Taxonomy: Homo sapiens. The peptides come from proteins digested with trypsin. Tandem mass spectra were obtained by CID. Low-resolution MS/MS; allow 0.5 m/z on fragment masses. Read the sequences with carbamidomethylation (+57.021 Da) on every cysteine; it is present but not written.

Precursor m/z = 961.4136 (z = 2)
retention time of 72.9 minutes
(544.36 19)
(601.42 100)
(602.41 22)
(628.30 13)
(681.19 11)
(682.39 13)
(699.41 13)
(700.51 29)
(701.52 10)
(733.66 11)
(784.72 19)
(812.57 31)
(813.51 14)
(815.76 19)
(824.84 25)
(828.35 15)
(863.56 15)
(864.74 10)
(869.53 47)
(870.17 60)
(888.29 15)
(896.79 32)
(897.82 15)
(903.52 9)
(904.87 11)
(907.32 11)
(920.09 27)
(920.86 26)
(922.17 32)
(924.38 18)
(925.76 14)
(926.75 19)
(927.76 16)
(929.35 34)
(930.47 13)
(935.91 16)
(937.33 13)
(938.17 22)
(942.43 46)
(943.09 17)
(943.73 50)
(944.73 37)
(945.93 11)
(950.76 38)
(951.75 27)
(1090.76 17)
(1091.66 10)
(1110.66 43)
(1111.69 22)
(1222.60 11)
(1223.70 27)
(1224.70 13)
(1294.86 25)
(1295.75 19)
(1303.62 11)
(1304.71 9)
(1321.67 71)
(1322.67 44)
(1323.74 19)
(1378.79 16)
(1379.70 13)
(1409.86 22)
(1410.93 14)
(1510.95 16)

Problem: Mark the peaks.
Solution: 544.36 [y5] | 601.42 [y6 +G] | 700.51 [y7 +V] | 863.56 [y8 +Y] | 950.76 [y9 +S] | 1110.66 [y10 +C] | 1223.70 [y11 +L] | 1294.86 [y12 +A] | 1409.86 [y13 +D] | 1510.95 [y14 +T] | 628.30 [b6] | 699.41 [b7 +A] | 812.57 [b8 +L] | 1222.60 [b11 +CSY] | 1321.67 [b12 +V] | 1378.79 [b13 +G] | 1303.62 [b12-18] | 602.41 [y6 13C] | 701.52 [y7 13C] | 813.51 [b8 13C] | 864.74 [y8 13C] | 951.75 [y9 13C] | 1111.69 [y10 13C] | 1224.70 [y11 13C] | 1295.75 [y12 13C] | 1304.71 [b12-18 13C] | 1322.67 [b12 13C] | 1379.70 [b13 13C] | 1410.93 [y13 13C]

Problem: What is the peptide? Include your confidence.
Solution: GGCHTDALCSYVGPGQSR (secure)

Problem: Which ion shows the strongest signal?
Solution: m/z 601.42 is due to y6, that is, the last 6 residues (GPGQSR), charge 1+.

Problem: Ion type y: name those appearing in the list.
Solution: y5, y6, y7, y8, y9, y10, y11, y12, y13 and y14.